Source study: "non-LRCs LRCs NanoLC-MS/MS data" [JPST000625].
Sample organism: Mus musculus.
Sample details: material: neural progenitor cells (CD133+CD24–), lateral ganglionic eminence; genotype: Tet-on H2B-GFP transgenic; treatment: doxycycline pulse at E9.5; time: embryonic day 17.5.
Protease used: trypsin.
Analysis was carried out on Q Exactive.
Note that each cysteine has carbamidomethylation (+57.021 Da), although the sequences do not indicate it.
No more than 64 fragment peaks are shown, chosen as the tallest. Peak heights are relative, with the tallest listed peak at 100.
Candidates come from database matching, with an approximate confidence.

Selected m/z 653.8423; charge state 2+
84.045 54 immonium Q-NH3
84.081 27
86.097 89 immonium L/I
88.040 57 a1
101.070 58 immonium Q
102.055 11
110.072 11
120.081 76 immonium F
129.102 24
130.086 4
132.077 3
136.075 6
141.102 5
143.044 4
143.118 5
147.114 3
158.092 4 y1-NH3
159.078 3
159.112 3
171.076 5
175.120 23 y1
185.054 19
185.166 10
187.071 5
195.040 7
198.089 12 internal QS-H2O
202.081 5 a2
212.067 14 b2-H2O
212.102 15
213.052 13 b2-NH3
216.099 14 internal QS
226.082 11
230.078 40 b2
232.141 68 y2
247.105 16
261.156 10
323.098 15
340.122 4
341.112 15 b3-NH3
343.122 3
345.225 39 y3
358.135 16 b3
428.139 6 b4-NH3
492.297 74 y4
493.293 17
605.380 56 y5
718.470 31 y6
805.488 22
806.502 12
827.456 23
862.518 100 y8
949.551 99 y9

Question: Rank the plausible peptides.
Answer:
- DNQSGSLLFIGR - very strong, 99%

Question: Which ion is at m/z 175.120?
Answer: m/z 175.120, ion y1, the last residue (R), charge 1+.

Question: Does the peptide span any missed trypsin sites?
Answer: It has none.